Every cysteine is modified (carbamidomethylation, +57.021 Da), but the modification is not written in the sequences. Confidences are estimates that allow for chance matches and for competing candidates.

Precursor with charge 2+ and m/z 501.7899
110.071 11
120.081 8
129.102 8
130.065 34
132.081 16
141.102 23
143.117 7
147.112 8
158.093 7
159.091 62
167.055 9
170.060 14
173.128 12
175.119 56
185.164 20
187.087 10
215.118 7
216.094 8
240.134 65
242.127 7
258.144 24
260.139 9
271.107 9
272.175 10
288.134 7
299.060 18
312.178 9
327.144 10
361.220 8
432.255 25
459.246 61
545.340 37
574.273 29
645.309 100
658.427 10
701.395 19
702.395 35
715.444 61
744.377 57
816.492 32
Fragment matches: {"y(1)+": 175.119, "y(3)+": 361.220, "y(4)+": 432.255, "y(5)+": 545.340, "y(6)+": 658.427, "y(7)+": 715.444, "y(8)+": 816.492, "b(2)+": 288.134, "y(1)-NH3+": 158.093, "b(3)-H2O+": 327.144, "a(2)+": 260.139, "internal AVS-H2O": 240.134, "internal AVS": 258.144, "W immonium": 159.091}
Possible sequences: {"WTGIIAVSR": 0.99}
PTMs: none | Molecular formula: C46H75N13O12 | Calculated monoisotopic mass: 1001.5658 Da | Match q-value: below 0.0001 | Neutral mass: 1001.565 Da

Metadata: Proteins were proteolysed with trypsin. The peptide ions were fragmented by HCD; the mass spectrometer was Q Exactive.